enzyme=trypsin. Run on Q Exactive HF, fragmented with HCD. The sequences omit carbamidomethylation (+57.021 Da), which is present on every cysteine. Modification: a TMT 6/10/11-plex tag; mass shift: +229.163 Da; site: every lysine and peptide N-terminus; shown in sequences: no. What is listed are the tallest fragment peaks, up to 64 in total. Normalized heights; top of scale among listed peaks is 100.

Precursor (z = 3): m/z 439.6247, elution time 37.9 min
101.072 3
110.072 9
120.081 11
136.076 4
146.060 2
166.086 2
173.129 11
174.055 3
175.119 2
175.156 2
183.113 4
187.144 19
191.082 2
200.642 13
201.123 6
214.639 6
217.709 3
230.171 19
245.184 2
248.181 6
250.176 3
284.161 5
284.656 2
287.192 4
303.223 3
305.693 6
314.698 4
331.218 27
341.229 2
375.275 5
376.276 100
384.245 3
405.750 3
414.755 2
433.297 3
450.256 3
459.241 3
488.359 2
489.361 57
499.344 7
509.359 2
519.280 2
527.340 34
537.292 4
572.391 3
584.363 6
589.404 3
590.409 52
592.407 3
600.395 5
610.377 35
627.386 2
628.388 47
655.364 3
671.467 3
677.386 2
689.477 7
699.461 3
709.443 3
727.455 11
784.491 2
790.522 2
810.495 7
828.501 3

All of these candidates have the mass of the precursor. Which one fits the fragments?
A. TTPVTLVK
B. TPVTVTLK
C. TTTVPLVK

Answer: B
Matched b and y ions by option: 4 for A, 11 for B and 2 for C.

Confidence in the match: 99%
Interpreted peaks:
mz,ion
173.13,int(VT-CO)
183.11,int(VT-H2O)
201.12,int(VT)
230.17,intact tag
245.18,y2 2+
287.19,y3-NH3 2+
303.22,a1
331.22,b1
376.28,y1
489.36,y2
499.34,a3
527.34,b3
590.41,y3
600.40,a4
610.38,b4-H2O
628.39,b4
671.47,y4-H2O
689.48,y4
699.46,a5
709.44,b5-H2O
727.46,b5
790.52,y5
810.50,b6-H2O
828.50,b6